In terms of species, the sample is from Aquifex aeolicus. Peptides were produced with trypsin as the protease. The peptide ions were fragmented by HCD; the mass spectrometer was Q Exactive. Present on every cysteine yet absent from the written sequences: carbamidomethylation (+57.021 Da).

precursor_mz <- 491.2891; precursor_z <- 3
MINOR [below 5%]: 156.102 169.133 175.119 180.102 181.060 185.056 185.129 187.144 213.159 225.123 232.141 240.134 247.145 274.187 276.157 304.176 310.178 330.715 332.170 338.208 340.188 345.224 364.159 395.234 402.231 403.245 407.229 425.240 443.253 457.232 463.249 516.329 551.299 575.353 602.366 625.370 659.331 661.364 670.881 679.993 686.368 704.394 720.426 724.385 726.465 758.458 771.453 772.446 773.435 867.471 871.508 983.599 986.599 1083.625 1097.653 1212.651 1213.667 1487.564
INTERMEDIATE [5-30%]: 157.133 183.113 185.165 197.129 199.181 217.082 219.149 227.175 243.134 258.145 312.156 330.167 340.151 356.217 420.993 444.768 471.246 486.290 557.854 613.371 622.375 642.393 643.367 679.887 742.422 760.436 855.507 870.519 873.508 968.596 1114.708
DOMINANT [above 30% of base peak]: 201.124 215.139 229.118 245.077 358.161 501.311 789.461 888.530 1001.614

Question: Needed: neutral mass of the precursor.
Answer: Take the m/z, subtract 1.00728, multiply what remains by 3, and you get 1470.845 Da.

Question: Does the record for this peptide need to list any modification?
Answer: No, nothing to report.

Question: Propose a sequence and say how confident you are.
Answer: LDEIIVFRPLEK
Est. probability: 99%

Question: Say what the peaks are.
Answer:
185.17 → internal IV-28
199.18 → internal II-28
201.12 → a2
213.16 → internal IV
215.14 → internal EI-28
217.08 → internal DE-28
219.15 → internal VF-28
225.12 → internal EI-18
227.18 → internal II
229.12 → b2
243.13 → internal EI
245.08 → internal DE
247.15 → internal VF
258.15 → y2-18
276.16 → y2
304.18 → internal FR
330.17 → a3
338.21 → internal EII-18
340.15 → b3-18
340.19 → internal PLE
356.22 → internal EII
358.16 → b3
395.23 → y6(2+)
403.25 → internal VFR
443.25 → a4
444.77 → y7(2+)
471.25 → b4
486.29 → y4
501.31 → y8(2+)
516.33 → internal IVFR
557.85 → y9(2+)
613.37 → y10-18(2+)
622.38 → y10(2+)
625.37 → y5-17
642.39 → y5
670.88 → y11-18(2+)
679.89 → y11(2+)
771.45 → y6-18
789.46 → y6
870.52 → y7-18
871.51 → y7-17
888.53 → y7
983.60 → y8-18
1001.61 → y8
1083.63 → b9

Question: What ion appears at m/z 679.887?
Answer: Ion y11(2+) is the peak at m/z 679.887: the last 11 residues (DEIIVFRPLEK), charge 2+.

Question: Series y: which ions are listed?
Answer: y2, y4, y5, y6, y7, y8, y9, y10 and y11.